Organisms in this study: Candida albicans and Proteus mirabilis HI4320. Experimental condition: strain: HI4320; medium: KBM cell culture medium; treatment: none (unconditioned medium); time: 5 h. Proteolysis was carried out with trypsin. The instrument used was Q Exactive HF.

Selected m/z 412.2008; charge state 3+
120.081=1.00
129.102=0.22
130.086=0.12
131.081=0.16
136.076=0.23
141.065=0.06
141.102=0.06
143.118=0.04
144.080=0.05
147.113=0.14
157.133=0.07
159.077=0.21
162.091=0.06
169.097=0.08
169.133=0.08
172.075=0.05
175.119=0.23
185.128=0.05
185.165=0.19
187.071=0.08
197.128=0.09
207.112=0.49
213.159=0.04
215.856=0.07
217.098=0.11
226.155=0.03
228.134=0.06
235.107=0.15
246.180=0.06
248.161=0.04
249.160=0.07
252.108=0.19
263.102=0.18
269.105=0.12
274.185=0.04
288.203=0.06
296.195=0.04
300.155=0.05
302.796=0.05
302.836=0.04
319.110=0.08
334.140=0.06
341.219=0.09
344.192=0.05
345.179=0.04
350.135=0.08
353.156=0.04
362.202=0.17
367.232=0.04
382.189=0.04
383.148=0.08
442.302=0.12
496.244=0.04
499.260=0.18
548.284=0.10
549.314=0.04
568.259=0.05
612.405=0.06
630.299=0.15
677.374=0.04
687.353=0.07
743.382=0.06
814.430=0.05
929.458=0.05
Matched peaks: 147.113 = y1, 248.161 = y2, 362.202 = y3, 499.260 = y4, 630.299 = y5, 743.382 = y6, 814.430 = y7, 929.458 = y8, 159.077 = b2, 129.102 = y1-H2O, 130.086 = y1-NH3, 344.192 = y3-H2O, 345.179 = y3-NH3, 141.065 = b2-H2O, 131.081 = a2, 300.155 = DAL internal, 334.140 = FDA internal, 350.135 = SFD internal, 353.156 = HNT internal, 382.189 = LMH internal, 383.148 = MHN internal, 120.081 = immonium F
Best hit: ASFDALMHNTK
Conf.: secure, 99%
Mods: none | Elemental formula: C53H83N15O17S | Matched intensity: 44% | Bonds covered: 9 of 10 | Protein: ATP-binding protein (PMI0144, B4EU82) | Location: 312-322 | Organism: Proteus mirabilis | Measured neutral mass: 1233.581 Da